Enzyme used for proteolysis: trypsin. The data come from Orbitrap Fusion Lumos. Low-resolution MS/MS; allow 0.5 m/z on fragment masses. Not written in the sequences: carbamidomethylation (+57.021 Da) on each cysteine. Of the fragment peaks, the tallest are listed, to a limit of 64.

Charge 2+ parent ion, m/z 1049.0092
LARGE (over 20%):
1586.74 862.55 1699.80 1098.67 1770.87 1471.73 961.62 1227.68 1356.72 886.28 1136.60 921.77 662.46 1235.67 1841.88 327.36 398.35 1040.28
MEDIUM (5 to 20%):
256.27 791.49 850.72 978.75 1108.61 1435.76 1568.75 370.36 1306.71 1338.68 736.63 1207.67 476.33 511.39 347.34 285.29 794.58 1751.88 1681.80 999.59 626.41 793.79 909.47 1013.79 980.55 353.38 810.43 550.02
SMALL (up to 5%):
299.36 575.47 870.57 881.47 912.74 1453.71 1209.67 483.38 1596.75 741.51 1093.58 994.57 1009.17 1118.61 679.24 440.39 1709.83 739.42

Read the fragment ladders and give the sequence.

The neutral mass calculated from the precursor m/z 1049.0092 and charge 2+ is 2096.004 Da.

y ladder as read from the C-terminus, with water plus a proton (19.018) as the base:
y(n) 347.34: +328.32 = a stretch of undetermined residues
y(n) 476.33: +128.99 = E
y(n) 575.47: +99.14 = V
y(n) 662.46: +86.99 = S
y(n) 791.49: +129.03 = E
y(n) 862.55: +71.06 = A
y(n) 961.62: +99.07 = V
y(n) 1098.67: +137.05 = H
y(n) 1227.68: +129.01 = E
y(n) 1356.72: +129.04 = E
y(n) 1471.73: +115.01 = D
y(n) 1586.74: +115.01 = D
y(n) 1699.80: +113.06 = L/I
y(n) 1770.87: +71.07 = A
y(n) 1841.88: +71.01 = A
Remaining mass between the last y ion and MH+: 255.13 = possibly R + V (order not shown)

In the b series, reading runs from the N-terminus and begins at a proton (1.007):
b(n) 256.27: +255.26 = possibly R + V (order not shown)
b(n) 327.36: +71.09 = A
b(n) 398.35: +70.99 = A
b(n) 511.39: +113.04 = L/I
b(n) 626.41: +115.02 = D
b(n) 741.51: +115.10 = D
b(n) 870.57: +129.06 = E
b(n) 999.59: +129.02 = E
b(n) 1136.60: +137.01 = H
b(n) 1235.67: +99.07 = V
b(n) 1306.71: +71.04 = A
b(n) 1435.76: +129.05 = E

Together the steps give [255.26]AALDDEEHVAESVE[328.32], with each open stretch written as its mass. L is written for L/I.

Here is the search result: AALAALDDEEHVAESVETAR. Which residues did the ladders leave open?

- AAL: calculated 255.158, observed 255.26
- TAR: calculated 328.186, observed 328.32
Calculated mass 2096.002 Da; observed 2096.004 Da.

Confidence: very high
Interpreted peaks:
| m/z | ion |
|---|---|
| 1586.74 | y14 |
| 862.55 | y8 |
| 1699.80 | y15 |
| 1098.67 | y10 |
| 1770.87 | y16 |
| 1471.73 | y13 |
| 961.62 | y9 |
| 1227.68 | y11 |
| 1356.72 | y12 |
| 886.28 | y16 2+ |
| 1136.60 | b11 |
| 921.77 | y17 2+ |
| 662.46 | y6 |
| 1235.67 | b12 |
| 1841.88 | y17 |
| 327.36 | b4 |
| 398.35 | b5 |
| 1040.28 | precursor-H2O 2+ |
| 256.27 | b3 |
| 791.49 | y7 |
| 850.72 | y15 2+ |
| 1108.61 | a11 |
| 1435.76 | b14 |
| 1568.75 | y14-H2O |
| 370.36 | a5 |
| 1306.71 | b13 |
| 1338.68 | y12-H2O |
| 736.63 | y13 2+ |
| 1207.67 | a12 |
| 476.33 | y4 |
| 511.39 | b6 |
| 347.34 | y3 |
| 1681.80 | y15-H2O |
| 999.59 | b10 |
| 626.41 | b7 |
| 1013.79 | y19 2+ |
| 550.02 | y10 2+ |
| 299.36 | a4 |
| 575.47 | y5 |
| 870.57 | b9 |
| 1453.71 | y13-H2O |
| 1209.67 | y11-H2O |
| 483.38 | a6 |
| 741.51 | b8 |
| 1118.61 | b11-H2O |